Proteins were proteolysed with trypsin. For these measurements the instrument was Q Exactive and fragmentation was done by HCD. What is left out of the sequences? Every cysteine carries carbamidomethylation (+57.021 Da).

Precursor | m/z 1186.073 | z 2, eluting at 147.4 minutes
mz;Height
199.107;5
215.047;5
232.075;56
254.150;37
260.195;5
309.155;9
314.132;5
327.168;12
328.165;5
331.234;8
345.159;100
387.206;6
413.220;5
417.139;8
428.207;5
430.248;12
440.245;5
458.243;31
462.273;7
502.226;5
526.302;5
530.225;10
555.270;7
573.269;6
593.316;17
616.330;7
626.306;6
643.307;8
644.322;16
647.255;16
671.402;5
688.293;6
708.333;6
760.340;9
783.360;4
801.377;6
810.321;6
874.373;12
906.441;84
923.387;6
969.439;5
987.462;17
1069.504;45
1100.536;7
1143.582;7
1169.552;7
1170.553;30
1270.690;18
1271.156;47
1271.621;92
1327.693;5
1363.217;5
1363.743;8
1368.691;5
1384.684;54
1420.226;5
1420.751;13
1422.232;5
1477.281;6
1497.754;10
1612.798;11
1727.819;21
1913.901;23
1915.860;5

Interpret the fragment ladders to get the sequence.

The 2+ precursor at m/z 1186.073 corresponds to a neutral mass of 2370.131 Da.

From the C-terminus, the y series, with water plus one proton (19.018) as its origin:
y2 260.195: +241.177 = a gap, perhaps K + L/I
y3 331.234: +71.039 = A
y4 462.273: +131.039 = M
y5 593.316: +131.043 = M
y? 906.441: +313.125 = a gap (residues unknown)
y? 1069.504: +163.063 = Y
y? 1170.553: +101.049 = T
y? 1384.684: +214.131 = a gap, perhaps L/I + T
y? 1612.798: +228.114 = a gap, perhaps D + L/I, or E + V
y? 1727.819: +115.021 = D
y? 1913.901: +186.082 = W
MH+ - last y ion: 457.24 = a gap (residues unknown)

b series | from N-terminus | start H+ (1.007):
b2 232.075: +231.068 = a gap, perhaps A + C(+57.02)
b3 345.159: +113.084 = L/I
b4 458.243: +113.084 = L/I
b5 644.322: +186.079 = W
b7 874.373: +230.051 = a mass that would fit D + D
b8 987.462: +113.089 = L/I
b9 1100.536: +113.074 = L/I

Joining the ladders at b 874.373 and y 1612.798: 115.02 = D
Joining the ladders at b 1100.536 and y 1170.553: 101.06 = T

That gives [gap 231.068]LLWDDLLTTY[gap 313.125]MMA[gap 241.177]; these steps do not settle the rest. Each L may be isoleucine.

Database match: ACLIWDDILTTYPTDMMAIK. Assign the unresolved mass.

231.068 Da is AC(cam), whose residues add up to 231.068.
313.125 Da is PTD, whose residues add up to 313.127.
241.177 Da is IK, whose residues add up to 241.179.
The peptide's calculated mass is 2370.131 Da.

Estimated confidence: confident
Fragment ions:
- int PT, 199.11
- b_2, 232.08
- y_2, 260.20
- int PTD, 314.13
- y_3, 331.23
- b_3, 345.16
- int CLI, 387.21
- int WDD, 417.14
- a_4, 430.25
- b_4, 458.24
- y_4, 462.27
- int IWDD, 530.23
- y_5, 593.32
- a_5, 616.33
- b_5-H2O, 626.31
- b_5, 644.32
- int PTDMMA, 647.26
- b_7, 874.37
- y_8, 906.44
- b_8, 987.46
- y_9, 1069.50
- b_9, 1100.54
- y_10, 1170.55
- y_12, 1384.68
- y_14, 1612.80
- y_15, 1727.82
- y_16, 1913.90